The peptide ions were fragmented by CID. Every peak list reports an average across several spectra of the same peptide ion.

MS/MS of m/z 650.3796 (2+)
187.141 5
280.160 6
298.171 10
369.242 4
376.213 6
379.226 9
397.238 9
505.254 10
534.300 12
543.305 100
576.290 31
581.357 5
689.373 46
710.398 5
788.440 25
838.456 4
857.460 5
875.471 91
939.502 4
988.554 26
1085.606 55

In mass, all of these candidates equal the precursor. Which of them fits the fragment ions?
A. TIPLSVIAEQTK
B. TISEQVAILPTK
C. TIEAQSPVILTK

Answer: A (TIPLSVIAEQTK). Ion types: b and y; matched: 9 for A, 2 for B and 3 for C.

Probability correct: 99%
Interpreted peaks: 376.21 (y3), 505.25 (y4), 576.29 (y5), 689.37 (y6), 788.44 (y7), 875.47 (y8), 988.55 (y9), 1085.61 (y10), 543.31 (y10²⁺), 857.46 (y8-H2O), 534.30 (y10-H2O²⁺), 187.14 (a2), 280.16 (internal PLS-H2O), 298.17 (internal PLS), 397.24 (internal PLSV), 581.36 (internal PLSVIA)